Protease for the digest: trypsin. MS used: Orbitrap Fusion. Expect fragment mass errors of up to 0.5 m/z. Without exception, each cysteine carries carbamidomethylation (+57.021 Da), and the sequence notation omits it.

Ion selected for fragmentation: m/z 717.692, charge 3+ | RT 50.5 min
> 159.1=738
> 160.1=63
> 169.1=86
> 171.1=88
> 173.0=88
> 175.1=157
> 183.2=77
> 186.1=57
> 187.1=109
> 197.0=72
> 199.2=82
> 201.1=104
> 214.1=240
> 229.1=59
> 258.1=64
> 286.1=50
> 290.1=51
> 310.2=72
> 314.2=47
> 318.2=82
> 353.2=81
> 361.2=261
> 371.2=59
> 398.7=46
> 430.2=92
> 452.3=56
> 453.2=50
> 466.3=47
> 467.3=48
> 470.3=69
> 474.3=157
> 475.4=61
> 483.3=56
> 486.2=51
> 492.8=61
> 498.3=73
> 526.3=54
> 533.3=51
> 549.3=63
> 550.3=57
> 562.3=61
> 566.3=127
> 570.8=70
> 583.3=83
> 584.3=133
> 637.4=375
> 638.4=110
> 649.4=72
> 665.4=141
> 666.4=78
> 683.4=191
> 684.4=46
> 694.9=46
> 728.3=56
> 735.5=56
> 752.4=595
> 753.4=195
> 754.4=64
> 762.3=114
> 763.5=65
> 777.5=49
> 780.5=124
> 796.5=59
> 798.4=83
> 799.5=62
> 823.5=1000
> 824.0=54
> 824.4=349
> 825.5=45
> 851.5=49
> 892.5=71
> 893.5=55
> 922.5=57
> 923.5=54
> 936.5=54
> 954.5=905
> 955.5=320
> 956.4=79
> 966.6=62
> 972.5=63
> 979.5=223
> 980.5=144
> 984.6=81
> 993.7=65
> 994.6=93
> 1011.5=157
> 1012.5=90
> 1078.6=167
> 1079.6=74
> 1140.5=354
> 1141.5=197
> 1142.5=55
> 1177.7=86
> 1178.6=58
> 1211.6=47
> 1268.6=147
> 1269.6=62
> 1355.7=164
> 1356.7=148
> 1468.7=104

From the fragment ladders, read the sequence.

The precursor is at m/z 717.692, its charge is 3+, and its neutral mass is 2150.054 Da.

For the y series, read from the C-terminus and start from water plus a proton (19.018):
y1 175.1: +156.1 = R
y? 361.2: +186.1 = perhaps W, or A + D, or E + G, or S + V (order unknown)
y? 474.3: +113.1 = L/I
y? 637.4: +163.1 = Y
y? 752.4: +115.0 = D
y? 823.5: +71.1 = A
y? 954.5: +131.0 = M
y? 1140.5: +186.0 = W
y? 1211.6: +71.1 = A
y? 1268.6: +57.0 = G
y? 1355.7: +87.1 = S
y? 1468.7: +113.0 = L/I
From the final y ion to the full peptide (MH+): 682.4 = an unresolved gap

b ladder, read from the N-terminal end, beginning with a proton (1.007):
b2 214.1: +213.1 = perhaps G + R, or N + V (order unknown)
b? 483.3: +269.2 = perhaps L/I + R (order unknown)
b? 584.3: +101.0 = T
b? 683.4: +99.1 = V
b? 796.5: +113.1 = L/I
b? 1011.5: +215.0 = perhaps K/Q + S, or N + T (order unknown)

These singly charged ions give only part of the sequence: <gap 213.1><gap 269.2>TVLSGAWMADYL<gap 186.1>R. L stands for leucine or isoleucine, which have the same mass.

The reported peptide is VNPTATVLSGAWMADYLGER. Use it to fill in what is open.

213.1 Da is VN, whose residues add up to 213.111.
269.2 Da is PTA, whose residues add up to 269.138.
186.1 Da is GE, whose residues add up to 186.064.
Total: 2150.047 Da calculated, 2150.054 Da from the precursor.

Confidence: 99%
Peak assignments: 159.1 is imm W; 175.1 is y1; 186.1 is a2; 214.1 is b2; 286.1 is y2-H2O; 361.2 is y3; 466.3 is b5-NH3; 474.3 is y4; 475.4 is y4 M+1; 483.3 is b5; 566.3 is b6-H2O; 570.8 is y9²⁺; 584.3 is b6; 637.4 is y5; 638.4 is y5 M+1; 683.4 is b7; 684.4 is b7 M+1; 752.4 is y6; 753.4 is y6 M+1; 796.5 is b8; 823.5 is y7; 922.5 is b10-H2O; 936.5 is y8-H2O; 954.5 is y8; 955.5 is y8 M+1; 1011.5 is b11; 1012.5 is b11 M+1; 1140.5 is y9; 1141.5 is y9 M+1; 1211.6 is y10; 1268.6 is y11; 1269.6 is y11 M+1; 1355.7 is y12; 1356.7 is y12 M+1; 1468.7 is y13